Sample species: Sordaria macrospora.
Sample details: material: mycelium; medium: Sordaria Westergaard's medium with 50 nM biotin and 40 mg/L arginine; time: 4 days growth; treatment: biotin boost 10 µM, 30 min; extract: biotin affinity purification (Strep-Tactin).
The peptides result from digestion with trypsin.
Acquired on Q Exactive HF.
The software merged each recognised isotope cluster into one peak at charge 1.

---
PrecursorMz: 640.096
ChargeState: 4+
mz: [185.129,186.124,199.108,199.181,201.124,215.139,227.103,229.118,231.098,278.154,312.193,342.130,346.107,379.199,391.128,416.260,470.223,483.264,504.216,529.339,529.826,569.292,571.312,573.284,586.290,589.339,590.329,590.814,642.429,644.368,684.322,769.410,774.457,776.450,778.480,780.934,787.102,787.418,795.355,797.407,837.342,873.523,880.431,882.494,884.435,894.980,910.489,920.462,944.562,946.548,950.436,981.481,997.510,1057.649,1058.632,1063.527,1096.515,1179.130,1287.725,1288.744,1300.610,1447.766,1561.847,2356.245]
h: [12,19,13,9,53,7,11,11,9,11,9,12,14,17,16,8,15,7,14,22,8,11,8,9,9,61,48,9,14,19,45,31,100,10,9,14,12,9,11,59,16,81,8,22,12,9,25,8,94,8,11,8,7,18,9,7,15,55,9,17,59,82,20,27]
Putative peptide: LSPEDKVDILC(cam)TELAVGKPITMK
Confidence: high, 99%
Not ruled out: -
Bonds covered: 13 of 22 | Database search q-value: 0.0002 | Organism: Sordaria macrospora | Observed mass: 2556.355 Da | Residues whose order the peaks leave open: L1-S2, P3-V7, T12-E13, G17-K18, P19-I20, M22-K23
Ions assigned: 278.15 (y(2)), 379.20 (y(3)), 589.34 (y(5)), 774.46 (y(7)), 873.52 (y(8)), 944.56 (y(9)), 1057.65 (y(10)), 1287.73 (y(12)), 644.37 (y(12)²⁺), 1447.77 (y(13)), 483.26 (y(13)³⁺), 780.93 (y(14)²⁺), 894.98 (y(16)²⁺), 1179.13 (y(21)²⁺), 201.12 (b(2)), 769.41 (b(7)), 884.44 (b(8)), 997.51 (b(9)), 185.13 (internal LA), 186.12 (internal GK), 199.11 (internal PE-CO), 215.14 (internal IT), 227.10 (internal PE), 229.12 (internal DI), 231.10 (internal TE), 312.19 (internal PIT), 342.13 (internal PED), 391.13 (internal C(cam)TE), 470.22 (internal PEDK), 504.22 (internal LC(cam)TE), 569.29 (internal PEDKV), 684.32 (internal PEDKVD)